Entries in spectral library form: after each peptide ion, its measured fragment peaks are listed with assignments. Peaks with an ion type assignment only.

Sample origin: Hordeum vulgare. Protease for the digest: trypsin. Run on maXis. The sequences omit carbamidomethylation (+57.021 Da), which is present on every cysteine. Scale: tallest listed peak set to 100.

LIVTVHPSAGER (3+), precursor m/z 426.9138
338.183 9 internal TVH
344.159 3 y3-NH3
361.184 3 y3
432.225 4 y4
437.256 12 internal VTVH
519.254 14 y5
598.297 5 y6-H2O
616.309 100 y6
753.367 15 y7
852.445 3 y8
Confidence in the match: near certain

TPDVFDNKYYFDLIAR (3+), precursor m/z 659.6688
296.129 13 b3-H2O
299.142 13 internal YY-CO
312.157 31 internal PDV
314.138 77 b3
327.136 15 internal YY
359.242 36 y3
377.147 15 internal FDN
385.210 40 a4
395.193 11 b4-H2O
406.209 8 internal NKY
413.205 72 b4
426.168 9 internal YFD
459.225 14 b8 2+
472.327 69 y4
505.244 7 internal FDNK
540.753 13 b9 2+
560.273 11 b5
574.256 11 internal PDVFD
587.354 86 y5
651.849 11 y10 2+
675.303 35 b6
734.424 100 y6
782.899 18 y12 2+
789.346 12 b7
897.487 54 y7
917.443 12 b8
1060.556 19 y8
Confidence in the match: very likely